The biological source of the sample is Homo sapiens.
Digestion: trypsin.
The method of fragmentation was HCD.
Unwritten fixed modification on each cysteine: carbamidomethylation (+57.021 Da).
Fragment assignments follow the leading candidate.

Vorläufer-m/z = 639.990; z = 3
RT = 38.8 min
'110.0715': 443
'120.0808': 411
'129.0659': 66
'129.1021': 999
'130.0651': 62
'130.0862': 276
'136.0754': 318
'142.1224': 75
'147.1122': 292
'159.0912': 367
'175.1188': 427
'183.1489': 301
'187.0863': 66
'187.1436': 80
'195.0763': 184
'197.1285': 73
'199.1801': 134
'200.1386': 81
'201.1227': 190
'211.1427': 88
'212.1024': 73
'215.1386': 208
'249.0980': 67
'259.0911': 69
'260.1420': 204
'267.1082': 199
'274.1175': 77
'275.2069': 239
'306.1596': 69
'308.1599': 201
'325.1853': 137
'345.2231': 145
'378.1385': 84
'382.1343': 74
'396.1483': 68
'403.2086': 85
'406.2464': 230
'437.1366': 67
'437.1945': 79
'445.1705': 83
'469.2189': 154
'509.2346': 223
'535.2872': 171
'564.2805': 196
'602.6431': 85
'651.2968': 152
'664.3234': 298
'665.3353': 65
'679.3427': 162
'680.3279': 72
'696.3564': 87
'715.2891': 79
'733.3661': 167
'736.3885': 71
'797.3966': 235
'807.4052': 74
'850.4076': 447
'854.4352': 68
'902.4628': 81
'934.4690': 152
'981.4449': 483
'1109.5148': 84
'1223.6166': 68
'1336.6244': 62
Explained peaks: 129.1021 y1-H2O, 130.0862 y1-NH3, 147.1122 y1, 159.0912 immonium W, 195.0763 b2-NH3, 212.1024 b2, 275.2069 y2, 308.1599 b3-NH3, 325.1853 b3, 406.2464 y3, 437.1945 b4-NH3, 445.1705 int. WEE, 535.2872 y4, 664.3234 y5, 679.3427 b6-NH3, 696.3564 b6, 797.3966 y12(2+), 850.4076 y6, 902.4628 y14(2+), 981.4449 y7, 1109.5148 y8, 1336.6244 y10
Proposed peptides:
* NPIEKNLQMWEEMKK (99%)
Chemical formula: C84H136N22O25S2; Backbone bonds with an ion: 13 of 14